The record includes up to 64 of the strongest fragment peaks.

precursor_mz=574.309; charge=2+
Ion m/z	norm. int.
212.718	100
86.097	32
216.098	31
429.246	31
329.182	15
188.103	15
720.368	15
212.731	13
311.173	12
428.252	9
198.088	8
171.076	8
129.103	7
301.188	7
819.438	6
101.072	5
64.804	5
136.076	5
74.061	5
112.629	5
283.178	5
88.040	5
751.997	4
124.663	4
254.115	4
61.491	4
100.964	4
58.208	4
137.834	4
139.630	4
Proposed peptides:
  NTLVYQPQGK (highly likely, 90%)
Modifications: none
Matched intensity: 54%
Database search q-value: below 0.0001
From protein: Eukaryotic translation initiation factor 2A (CNAG_05366, J9VWD6)
Order taken from the database: N1-T2, Y5-Q6, P7-K10
Assigned peaks: 429.25 (y4) | 720.37 (y6) | 819.44 (y7) | 216.10 (b2) | 329.18 (b3) | 428.25 (b4) | 129.10 (y1-H2O) | 198.09 (b2-H2O) | 311.17 (b3-H2O) | 188.10 (a2) | 301.19 (a3) | 74.06 (imm T) | 86.10 (imm L/I) | 101.07 (imm Q) | 136.08 (imm Y)

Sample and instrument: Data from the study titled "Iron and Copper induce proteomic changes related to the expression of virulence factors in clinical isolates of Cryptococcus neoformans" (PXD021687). Derived from Cryptococcus neoformans VNI. Sample conditions: strain: clinical isolate 2807 (VNI); material: cytoplasmic protein extract of yeast cells; medium: minimal medium. Protease for the digest: trypsin. The experiment used Q Exactive HF as its mass spectrometer.